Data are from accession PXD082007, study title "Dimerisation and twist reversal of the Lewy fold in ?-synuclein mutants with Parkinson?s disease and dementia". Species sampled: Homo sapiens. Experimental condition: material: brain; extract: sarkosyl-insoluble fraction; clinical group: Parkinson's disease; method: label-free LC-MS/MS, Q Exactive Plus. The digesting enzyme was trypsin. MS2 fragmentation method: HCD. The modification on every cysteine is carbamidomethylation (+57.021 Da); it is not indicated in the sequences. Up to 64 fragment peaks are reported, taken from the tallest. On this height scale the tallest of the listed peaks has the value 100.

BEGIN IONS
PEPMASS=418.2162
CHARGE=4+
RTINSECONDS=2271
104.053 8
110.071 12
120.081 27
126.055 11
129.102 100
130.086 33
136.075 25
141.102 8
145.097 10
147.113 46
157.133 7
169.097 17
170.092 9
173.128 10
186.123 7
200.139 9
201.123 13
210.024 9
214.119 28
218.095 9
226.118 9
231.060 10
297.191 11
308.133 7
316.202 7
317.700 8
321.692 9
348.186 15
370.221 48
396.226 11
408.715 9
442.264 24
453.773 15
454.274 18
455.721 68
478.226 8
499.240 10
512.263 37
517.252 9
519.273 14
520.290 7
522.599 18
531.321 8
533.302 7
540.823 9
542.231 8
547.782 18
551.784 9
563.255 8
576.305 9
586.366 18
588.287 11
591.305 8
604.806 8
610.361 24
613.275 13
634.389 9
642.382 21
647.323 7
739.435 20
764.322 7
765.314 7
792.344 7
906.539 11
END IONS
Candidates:
1. NARFSAIYRQDSNK - 0.99
Calculated monoisotopic mass: 1668.8332 Da
Bonds covered: 6 of 13
Protein: Dedicator of cytokinesis protein 9 (DOCK9, Q9BZ29)
Protein positions: 543-556
Precursor neutral mass: 1668.836 Da
Ion assignments: imm F 120.08, y1-H2O 129.10, y1-NH3 130.09, imm Y 136.08, y1 147.11, y3 348.19, y7^2+ 455.72, y8^2+ 512.26, y13^3+ 519.27, y9^2+ 547.78, YRQD internal 563.26, b6 647.32